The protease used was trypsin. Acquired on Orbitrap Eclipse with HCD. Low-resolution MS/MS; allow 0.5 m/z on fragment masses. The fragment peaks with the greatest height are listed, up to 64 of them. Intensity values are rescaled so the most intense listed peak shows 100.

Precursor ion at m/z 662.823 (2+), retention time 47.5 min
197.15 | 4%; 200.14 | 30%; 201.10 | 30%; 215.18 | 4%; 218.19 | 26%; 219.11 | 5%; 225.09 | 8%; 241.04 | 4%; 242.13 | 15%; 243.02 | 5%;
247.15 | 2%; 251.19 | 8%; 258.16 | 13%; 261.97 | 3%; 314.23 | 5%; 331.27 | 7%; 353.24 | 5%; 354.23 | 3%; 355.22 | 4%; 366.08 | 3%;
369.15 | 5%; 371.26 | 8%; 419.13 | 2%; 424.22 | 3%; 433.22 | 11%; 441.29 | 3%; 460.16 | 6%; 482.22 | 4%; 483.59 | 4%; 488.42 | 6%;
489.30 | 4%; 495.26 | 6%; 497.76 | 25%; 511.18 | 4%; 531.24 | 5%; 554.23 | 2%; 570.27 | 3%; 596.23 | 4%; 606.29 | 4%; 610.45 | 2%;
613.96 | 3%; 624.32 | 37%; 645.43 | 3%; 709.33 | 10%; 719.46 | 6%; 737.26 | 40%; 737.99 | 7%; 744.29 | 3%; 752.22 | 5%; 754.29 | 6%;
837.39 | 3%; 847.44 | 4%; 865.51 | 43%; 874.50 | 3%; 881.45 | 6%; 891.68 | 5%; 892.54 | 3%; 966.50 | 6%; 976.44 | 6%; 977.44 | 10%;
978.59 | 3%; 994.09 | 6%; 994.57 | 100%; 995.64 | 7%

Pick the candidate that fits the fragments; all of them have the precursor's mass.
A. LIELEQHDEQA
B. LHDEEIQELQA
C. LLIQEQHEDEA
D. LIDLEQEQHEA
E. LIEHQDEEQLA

It is B, LHDEEIQELQA. Per candidate, the matched b and y ions number 5 for A, 15 for B, 3 for C, 4 for D and 8 for E.

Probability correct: 99%
Fragment assignments: 994.57 (b8), 865.51 (b7), 737.26 (b6), 624.32 (b5), 201.10 (y2-NH3), 200.14 (y2-H2O), 218.19 (y2), 497.76 (b8++), 433.22 (b7++), 977.44 (b8-NH3), 709.33 (a6), 251.19 (b2), 995.64 (b8 13C), 331.27 (y3), 495.26 (b4), 966.50 (a8), 719.46 (b6-H2O), 976.44 (b8-H2O), 314.23 (y3-NH3), 847.44 (b7-H2O), 978.59 (b8-NH3 13C), 570.27 (y5-H2O)